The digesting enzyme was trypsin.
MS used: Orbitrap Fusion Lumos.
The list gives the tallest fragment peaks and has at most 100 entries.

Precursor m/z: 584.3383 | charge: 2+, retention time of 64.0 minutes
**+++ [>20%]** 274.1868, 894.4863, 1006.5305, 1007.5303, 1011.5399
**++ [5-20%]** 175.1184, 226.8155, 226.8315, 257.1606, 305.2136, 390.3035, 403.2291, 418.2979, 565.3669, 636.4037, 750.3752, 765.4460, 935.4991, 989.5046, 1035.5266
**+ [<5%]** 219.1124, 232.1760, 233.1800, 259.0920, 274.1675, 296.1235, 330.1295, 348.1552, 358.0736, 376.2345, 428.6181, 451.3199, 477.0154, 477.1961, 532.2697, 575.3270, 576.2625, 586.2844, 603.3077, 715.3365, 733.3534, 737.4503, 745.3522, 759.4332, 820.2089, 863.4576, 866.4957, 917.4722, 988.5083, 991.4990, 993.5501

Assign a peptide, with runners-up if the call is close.
(tmtpro)-LFAELDR [99%]

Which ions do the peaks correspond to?
y1 (175.1184), intact tag (305.2136), int FAE (348.1552), a1 (390.3035), y3 (403.2291), b1 (418.2979), y4 (532.2697), b2 (565.3669), p-H2O²⁺ (575.3270), y5-NH3 (586.2844), y5 (603.3077), b3 (636.4037), y6-NH3 (733.3534), a4 (737.4503), y6 (750.3752), b4 (765.4460), b6 (993.5501)

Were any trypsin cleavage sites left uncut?
Zero.

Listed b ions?
b1, b2, b3, b4 and b6.

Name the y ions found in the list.
y1, y3, y4, y5 and y6.

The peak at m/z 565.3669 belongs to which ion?
Assignment for m/z 565.3669: b2, i.e. the first 2 residues (LF), charge 1+.